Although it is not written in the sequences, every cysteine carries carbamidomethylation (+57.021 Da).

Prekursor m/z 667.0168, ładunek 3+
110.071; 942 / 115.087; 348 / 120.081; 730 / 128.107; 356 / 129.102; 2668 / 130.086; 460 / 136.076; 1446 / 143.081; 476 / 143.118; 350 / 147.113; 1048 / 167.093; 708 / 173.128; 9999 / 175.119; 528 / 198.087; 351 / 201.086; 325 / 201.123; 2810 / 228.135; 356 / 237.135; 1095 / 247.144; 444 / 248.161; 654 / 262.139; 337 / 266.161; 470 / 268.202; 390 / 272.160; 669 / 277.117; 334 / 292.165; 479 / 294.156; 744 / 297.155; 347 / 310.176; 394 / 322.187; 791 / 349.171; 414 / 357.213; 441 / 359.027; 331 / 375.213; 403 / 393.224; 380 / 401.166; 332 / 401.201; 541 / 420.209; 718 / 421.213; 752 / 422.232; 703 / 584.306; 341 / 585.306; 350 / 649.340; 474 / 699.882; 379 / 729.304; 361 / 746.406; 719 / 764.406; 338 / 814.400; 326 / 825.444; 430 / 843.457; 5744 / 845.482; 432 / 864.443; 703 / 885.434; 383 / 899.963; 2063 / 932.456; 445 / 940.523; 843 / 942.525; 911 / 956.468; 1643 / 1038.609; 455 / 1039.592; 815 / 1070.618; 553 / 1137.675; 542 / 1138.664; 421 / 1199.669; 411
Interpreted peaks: 147.11 y1+ +K | 248.16 y2+ +T | 746.41 y7+ | 843.46 y8+ +P | 422.23 y8++ | 942.53 y9+ +V | 1070.62 y10+ +K | 1199.67 y11+ +E | 699.88 y13++ +AQ | 764.41 y14++ +E | 864.44 y16++ +AE | 899.96 y17++ +A | 201.12 b2+ +TV | 272.16 b3+ +A | 129.10 y1-H2O+ | 130.09 y1-NH3+ | 825.44 y8-H2O+ | 173.13 a2+ | 115.09 internal AA-CO | 143.08 internal AA | 201.09 internal AE | 357.21 internal EKV | 401.17 internal AAEE
Sequence: TVAAEEAQEKVPPNSSLTK (0.99)
Formula: C85H143N23O32 | Calculated mass: 1998.0269 Da | Precursor error: +0.8 ppm | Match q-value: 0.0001 | Protein: S-arrestin (SAG, P08168) | Species: Bos taurus | Measured neutral mass: 1998.029 Da | Order not fixed by the main ion series: T1-V2, A4-E5, A7-Q8, P13-L17

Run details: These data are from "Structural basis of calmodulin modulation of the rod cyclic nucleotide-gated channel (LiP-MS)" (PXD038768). Sample: Bos taurus. The sample: material: rod outer segment membranes. enzyme=trypsin. Fragmentation: HCD; instrument: Orbitrap Exploris 480.